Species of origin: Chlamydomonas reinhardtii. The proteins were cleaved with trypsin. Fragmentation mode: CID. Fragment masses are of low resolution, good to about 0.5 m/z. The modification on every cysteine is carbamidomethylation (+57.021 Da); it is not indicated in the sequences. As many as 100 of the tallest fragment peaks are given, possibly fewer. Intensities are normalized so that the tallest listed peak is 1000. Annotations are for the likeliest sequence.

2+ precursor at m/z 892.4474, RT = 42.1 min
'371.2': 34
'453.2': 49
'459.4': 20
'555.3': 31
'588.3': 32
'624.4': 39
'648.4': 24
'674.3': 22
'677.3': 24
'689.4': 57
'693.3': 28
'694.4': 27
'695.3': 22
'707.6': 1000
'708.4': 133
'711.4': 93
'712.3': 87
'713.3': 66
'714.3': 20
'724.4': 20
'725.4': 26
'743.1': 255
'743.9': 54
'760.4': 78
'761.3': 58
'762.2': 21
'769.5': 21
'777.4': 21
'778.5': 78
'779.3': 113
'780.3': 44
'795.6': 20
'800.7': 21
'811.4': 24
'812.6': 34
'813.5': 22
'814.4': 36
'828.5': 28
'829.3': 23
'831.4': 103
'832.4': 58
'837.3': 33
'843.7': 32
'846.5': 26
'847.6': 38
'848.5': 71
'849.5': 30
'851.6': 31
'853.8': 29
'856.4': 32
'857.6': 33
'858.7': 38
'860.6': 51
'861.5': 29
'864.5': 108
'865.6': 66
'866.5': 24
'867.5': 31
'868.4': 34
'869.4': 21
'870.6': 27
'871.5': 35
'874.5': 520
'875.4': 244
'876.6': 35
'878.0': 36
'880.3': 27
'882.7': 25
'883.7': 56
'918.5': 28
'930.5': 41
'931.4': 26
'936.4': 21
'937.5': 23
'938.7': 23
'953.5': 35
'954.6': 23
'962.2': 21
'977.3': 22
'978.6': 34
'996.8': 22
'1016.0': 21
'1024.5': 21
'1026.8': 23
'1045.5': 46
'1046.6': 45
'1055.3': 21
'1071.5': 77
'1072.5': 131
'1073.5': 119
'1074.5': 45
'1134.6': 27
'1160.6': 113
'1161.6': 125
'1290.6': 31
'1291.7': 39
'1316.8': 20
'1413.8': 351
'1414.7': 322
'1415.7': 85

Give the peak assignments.
y5 at 459.4, y6 +E at 588.3, y7 +T at 689.4, y8 +A at 760.4, y9 +A at 831.4, y10 +V at 930.5, y11 +D at 1045.5, y12 +D at 1160.6, y14 +GV at 1316.8, y15 +P at 1413.8, y15++ at 707.6, y16++ +A at 743.1, b7 at 624.4, b10 +DDV at 953.5, b11 +A at 1024.5, y9-NH3 at 814.4, a8 at 711.4, y9 13C at 832.4, y10 13C at 931.4, b10 13C at 954.6, y15 13C at 1414.7

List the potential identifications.
EVAAPGVDDVAATEAAAAR
Certainty: 99%

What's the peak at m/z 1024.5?
That peak, m/z 1024.5, is b11: the first 11 residues (EVAAPGVDDVA), charge 1+.

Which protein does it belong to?
Uncharacterized protein (CHLRE_12g502150v5, A0A2K3D375), residues 1225 to 1243.